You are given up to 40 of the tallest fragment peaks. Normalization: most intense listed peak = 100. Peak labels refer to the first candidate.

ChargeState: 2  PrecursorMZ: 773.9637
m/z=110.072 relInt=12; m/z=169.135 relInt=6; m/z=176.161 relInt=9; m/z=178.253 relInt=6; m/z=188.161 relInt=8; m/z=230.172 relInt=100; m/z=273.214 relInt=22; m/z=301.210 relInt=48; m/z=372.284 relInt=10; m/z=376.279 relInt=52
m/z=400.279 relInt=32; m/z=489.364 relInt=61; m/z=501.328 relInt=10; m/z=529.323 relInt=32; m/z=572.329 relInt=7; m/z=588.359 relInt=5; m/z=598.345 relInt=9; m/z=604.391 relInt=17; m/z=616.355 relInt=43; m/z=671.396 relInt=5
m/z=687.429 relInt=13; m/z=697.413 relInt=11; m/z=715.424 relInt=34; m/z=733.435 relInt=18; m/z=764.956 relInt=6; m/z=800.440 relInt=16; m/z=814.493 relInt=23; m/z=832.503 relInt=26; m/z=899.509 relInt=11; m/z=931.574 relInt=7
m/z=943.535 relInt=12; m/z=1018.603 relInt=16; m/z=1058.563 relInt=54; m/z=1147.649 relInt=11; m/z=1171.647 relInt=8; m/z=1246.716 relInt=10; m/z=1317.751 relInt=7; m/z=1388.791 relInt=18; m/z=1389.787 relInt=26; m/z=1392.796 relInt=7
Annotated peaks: 376.279 y1 +K[TMT6plex], 489.364 y2 +I, 604.391 y3 +D, 733.435 y4 +E, 832.503 y5 +V, 931.574 y6 +V, 1018.603 y7 +S, 1147.649 y8 +E, 1246.716 y9 +V, 301.210 b1 +[TMT6plex]-A, 400.279 b2 +V, 529.323 b3 +E, 616.355 b4 +S, 715.424 b5 +V, 814.493 b6 +V, 943.535 b7 +E, 1058.563 b8 +D, 1171.647 b9 +I, 598.345 b4-H2O, 697.413 b5-H2O, 273.214 a1, 372.284 a2, 501.328 a3, 588.359 a4, 687.429 a5, 764.956 precursor-H2O++, 230.172 tag ion
Leading candidate: [TMT6plex]-AVESVVEDIK[TMT6plex] - 99%
PTMs: a TMT 6/10/11-plex tag on the N-terminus and a TMT 6/10/11-plex tag on K10
Formula: C63[13C]8H121N13[15N]2O22
Monoisotopic mass: 1545.9020 Da
Mass error: +7.0 ppm
Explained intensity: 83%
Bond coverage: 9 of 9
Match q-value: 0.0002
Organism: Desulfitobacterium hafniense
Observed mass: 1545.913 Da
Order taken from the database: none

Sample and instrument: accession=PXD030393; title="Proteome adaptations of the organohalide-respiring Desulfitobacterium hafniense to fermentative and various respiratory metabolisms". The sample was prepared from Desulfitobacterium hafniense DCB-2. Recorded for this sample: strain: DCB-2; material: cells; extract: OFF-Gel peptide fraction; fraction: 02. Cleavage enzyme: trypsin. The mass spectrometer used was Orbitrap Fusion Lumos, with HCD as the fragmentation method.